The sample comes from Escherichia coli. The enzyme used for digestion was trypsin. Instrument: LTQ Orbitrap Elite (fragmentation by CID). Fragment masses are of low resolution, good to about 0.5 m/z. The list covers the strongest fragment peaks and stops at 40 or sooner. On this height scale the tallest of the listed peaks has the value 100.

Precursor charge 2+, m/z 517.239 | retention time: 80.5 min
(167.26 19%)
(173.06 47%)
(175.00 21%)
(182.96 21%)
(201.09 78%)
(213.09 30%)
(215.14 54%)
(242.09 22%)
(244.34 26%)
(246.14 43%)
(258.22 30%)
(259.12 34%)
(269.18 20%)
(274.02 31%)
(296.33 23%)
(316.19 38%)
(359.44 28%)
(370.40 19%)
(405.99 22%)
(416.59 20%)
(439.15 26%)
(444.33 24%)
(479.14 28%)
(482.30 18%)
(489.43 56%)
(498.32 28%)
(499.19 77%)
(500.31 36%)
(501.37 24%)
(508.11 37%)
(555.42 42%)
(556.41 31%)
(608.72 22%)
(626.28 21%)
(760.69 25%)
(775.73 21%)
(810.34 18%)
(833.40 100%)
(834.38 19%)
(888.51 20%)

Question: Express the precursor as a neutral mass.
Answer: In daltons, 1032.463, from (m/z − 1.00728) × 2.

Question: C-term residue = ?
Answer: Lysine [K].

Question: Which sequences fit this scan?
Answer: {"AEDYFFNK": "99%"}

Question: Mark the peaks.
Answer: 833.40 y6; 201.09 b2; 173.06 a2; 555.42 y4; 316.19 b3; 508.11 precursor-H2O²⁺; 479.14 b4; 626.28 b5; 834.38 y6 M+1

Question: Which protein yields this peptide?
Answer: N-acetylneuraminate epimerase (nanM, Q8X554), residues 180 to 187 (not unique: other genes encoding it, 2).

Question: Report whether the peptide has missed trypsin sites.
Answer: None present.

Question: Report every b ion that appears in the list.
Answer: b2, b3, b4 and b5.